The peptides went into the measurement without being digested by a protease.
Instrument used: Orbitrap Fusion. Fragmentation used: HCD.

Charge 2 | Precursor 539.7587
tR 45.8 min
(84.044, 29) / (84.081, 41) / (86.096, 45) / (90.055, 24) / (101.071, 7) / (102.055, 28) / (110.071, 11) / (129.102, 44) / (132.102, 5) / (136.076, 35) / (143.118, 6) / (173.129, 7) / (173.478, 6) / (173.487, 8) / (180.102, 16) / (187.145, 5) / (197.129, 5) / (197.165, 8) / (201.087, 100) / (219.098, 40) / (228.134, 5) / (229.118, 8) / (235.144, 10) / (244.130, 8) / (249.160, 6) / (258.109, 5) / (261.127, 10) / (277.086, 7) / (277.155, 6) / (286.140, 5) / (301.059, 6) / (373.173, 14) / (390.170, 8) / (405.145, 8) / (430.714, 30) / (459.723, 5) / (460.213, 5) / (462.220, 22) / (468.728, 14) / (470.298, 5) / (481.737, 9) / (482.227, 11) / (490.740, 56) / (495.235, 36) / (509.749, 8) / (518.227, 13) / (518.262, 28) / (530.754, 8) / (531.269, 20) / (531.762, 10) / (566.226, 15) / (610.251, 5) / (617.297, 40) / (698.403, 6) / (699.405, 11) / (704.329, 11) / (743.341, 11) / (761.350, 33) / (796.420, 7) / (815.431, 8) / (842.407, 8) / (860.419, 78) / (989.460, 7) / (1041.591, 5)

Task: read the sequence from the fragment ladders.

Charge 2+ and m/z 539.7587 put the neutral mass of the precursor at 1077.503 Da.

Series: y; read from: C-terminus; start: water plus a proton (19.018):
y1 90.055: +71.037 = A
y2 219.098: +129.043 = E
y? 462.220: +243.122 = perhaps D + K, or R + S (order unknown)
What is left from the last y ion to MH+: 616.29 = a gap that this step does not resolve

Beginning at a proton (1.007), read the b ions from the N-terminus:
b2 261.127: +260.120 = perhaps L/I + M(+15.99), or P + Y (order unknown)
b3 390.170: +129.043 = E
b4 518.227: +128.057 = Q
b5 617.297: +99.070 = V
b6 704.329: +87.032 = S
b7 761.350: +57.021 = G
b8 860.419: +99.069 = V
b9 989.460: +129.041 = E
Delta (MH+ - H2O - last b): 71.04 = A

These steps get as far as [gap 260.120]EQVSGVEA, leaving the gaps open.

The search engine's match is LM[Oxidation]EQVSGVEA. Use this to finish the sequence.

LM[Oxidation] accounts for the 260.120 gap (calc. 260.119).
Whole peptide: calculated 1077.501 Da, measured 1077.503.

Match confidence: 99%
Peak labels: 201.09: y2-H2O | 860.42: b8 | 86.10: imm(L/I) | 617.30: b5 | 219.10: y2 | 761.35: b7 | 84.04: imm(E-H2O) | 102.06: imm(E) | 90.06: y1 | 462.22: y5 | 373.17: internal SGVE | 518.23: b4 | 704.33: b6 | 743.34: b7-H2O | 261.13: b2 | 390.17: b3 | 530.75: parent-H2O++ | 244.13: internal VSG | 229.12: internal VE | 405.15: internal M[Oxidation]EQ | 842.41: b8-H2O | 277.09: internal M[Oxidation]E | 989.46: b9 | 101.07: imm(Q) | 796.42: b8-CH4SO | 286.14: internal GVE | 197.13: b2-CH4SO | 258.11: internal EQ | 228.13: internal QV